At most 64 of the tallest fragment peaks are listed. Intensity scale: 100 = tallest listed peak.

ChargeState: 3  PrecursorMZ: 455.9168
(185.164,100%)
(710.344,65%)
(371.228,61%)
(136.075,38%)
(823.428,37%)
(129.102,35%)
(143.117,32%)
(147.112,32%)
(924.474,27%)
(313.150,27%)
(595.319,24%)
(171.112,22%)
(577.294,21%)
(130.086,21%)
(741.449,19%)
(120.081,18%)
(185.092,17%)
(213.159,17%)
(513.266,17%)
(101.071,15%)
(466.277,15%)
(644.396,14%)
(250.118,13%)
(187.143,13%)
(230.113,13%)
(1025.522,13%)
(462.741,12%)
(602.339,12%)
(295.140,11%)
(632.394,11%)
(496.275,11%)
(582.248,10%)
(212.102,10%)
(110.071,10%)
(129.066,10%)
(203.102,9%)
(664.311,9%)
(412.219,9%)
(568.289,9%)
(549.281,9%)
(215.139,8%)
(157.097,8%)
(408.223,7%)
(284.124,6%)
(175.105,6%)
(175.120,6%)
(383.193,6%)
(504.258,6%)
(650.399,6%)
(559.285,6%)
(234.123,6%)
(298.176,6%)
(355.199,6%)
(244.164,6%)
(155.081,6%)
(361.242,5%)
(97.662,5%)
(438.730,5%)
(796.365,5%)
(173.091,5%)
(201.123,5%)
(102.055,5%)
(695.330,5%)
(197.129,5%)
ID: LVGATTLDEYRK (moderate, 75%) / VIGATTIDEYRK (very weak, 15%)
More than one sequence is compatible with the scan.
Measured neutral mass: 1364.729 Da
Identified fragments for the first candidate: 101.071: GA-CO internal; 102.055: immonium E; 129.066: GA internal; 129.102: y1-H2O; 130.086: y1-NH3; 136.075: immonium Y; 147.112: y1; 155.081: AT-H2O internal; 157.097: VG internal; 173.091: AT internal; 175.105: TT-CO internal; 185.092: TT-H2O internal; 185.164: a2; 187.143: TL-CO internal; 197.129: TL-H2O internal; 203.102: TT internal; 212.102: GAT-H2O internal; 213.159: b2; 215.139: TL internal; 230.113: GAT internal; 412.219: y6++; 462.741: y7++; 466.277: y3; 504.258: y8-H2O++; 513.266: y8++; 568.289: y10-H2O++; 577.294: y10++; 595.319: y4; 710.344: y5; 823.428: y6; 924.474: y7; 1025.522: y8

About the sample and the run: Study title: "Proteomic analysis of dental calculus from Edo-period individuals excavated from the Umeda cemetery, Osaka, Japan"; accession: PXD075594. Sample conditions: organism: Homo sapiens; material: dental calculus (archaeological). The digest was prepared with trypsin. Recorded with HCD fragmentation (instrument: Q Exactive Plus).